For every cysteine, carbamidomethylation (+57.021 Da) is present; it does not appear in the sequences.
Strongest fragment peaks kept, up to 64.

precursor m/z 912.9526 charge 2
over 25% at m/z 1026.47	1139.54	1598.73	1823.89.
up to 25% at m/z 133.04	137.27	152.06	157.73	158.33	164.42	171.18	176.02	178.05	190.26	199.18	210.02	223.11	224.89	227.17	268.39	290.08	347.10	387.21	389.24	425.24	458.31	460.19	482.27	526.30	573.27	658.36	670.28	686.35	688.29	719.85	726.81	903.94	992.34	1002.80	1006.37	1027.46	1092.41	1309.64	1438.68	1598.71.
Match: ILQHGGKEGDFNPQER (60%)
Neutral mass: 1823.891 Da
Annotation: y14 1598.73; b2 227.17; a2 199.18; p-H2O 2+ 903.94

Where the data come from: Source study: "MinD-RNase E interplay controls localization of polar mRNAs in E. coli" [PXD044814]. Taxonomy: Escherichia coli. The sample: strain: chi1488 (minicell-producing); material: minicells (cell poles); extract: anti-GFP pull-down of MS2-GFP-bound RNA, on-bead tryptic digest. The digest was prepared with trypsin. MS used: Q Exactive Plus. Fragment m/z values are singly charged equivalents where a charge could be assigned, and as recorded otherwise.